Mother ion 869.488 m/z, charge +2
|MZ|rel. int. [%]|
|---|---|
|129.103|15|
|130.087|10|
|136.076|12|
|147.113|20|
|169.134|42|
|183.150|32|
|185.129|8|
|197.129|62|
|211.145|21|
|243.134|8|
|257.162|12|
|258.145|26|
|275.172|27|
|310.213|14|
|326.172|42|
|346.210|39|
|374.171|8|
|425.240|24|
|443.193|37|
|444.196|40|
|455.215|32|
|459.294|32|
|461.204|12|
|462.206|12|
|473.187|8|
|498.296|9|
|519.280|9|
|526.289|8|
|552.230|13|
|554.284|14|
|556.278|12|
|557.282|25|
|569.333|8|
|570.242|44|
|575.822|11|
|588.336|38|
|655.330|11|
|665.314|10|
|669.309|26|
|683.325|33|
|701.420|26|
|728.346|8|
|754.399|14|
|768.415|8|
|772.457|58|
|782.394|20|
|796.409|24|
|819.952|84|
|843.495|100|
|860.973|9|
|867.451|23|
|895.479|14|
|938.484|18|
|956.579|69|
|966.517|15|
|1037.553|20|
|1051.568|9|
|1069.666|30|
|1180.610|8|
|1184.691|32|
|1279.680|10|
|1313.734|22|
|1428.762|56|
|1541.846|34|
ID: VPLDEDLLAAIELAQK (confidence 99%)
Chemical formula: C78H132N18O26
Theoretical neutral mass: 1736.9560 Da
Backbone bonds with an ion: 15 of 15
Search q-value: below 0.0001
Source protein: Dual-action ribosomal maturation protein DarP (darP, Q7N042)
Protein's organism: Photorhabdus laumondii
Observed mass: 1736.961 Da
Peaks accounted for: y1 147.113 | y2 275.172 | y3 346.210 | y4 459.294 | y5 588.336 | y6 701.420 | y7 772.457 | y8 843.495 | y9 956.579 | y10 1069.666 | y11 1184.691 | y12 1313.734 | y13 1428.762 | y14 1541.846 | y15^2+ 819.952 | b2 197.129 | b3 310.213 | b4 425.240 | b5 554.284 | b6 669.309 | b7 782.394 | b8 895.479 | b9 966.517 | b10 1037.553 | b12 1279.680 | y1-18 129.103 | y1-17 130.087 | y2-18 257.162 | y2-17 258.145 | a2 169.134 | a5 526.289 | a7 754.399 | precursor-17^2+ 860.973 | internal PL-28 183.150 | internal LA 185.129 | internal PL 211.145 | internal IE 243.134 | internal PLD 326.172 | internal PLDE 455.215 | internal LDED 473.187 | internal PLDED 570.242 | internal PLDEDL 683.325

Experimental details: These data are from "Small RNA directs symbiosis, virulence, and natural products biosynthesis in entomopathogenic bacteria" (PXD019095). The sample under study is from Photorhabdus laumondii. The digesting enzyme was trypsin. Mass spectrometer used: Q Exactive.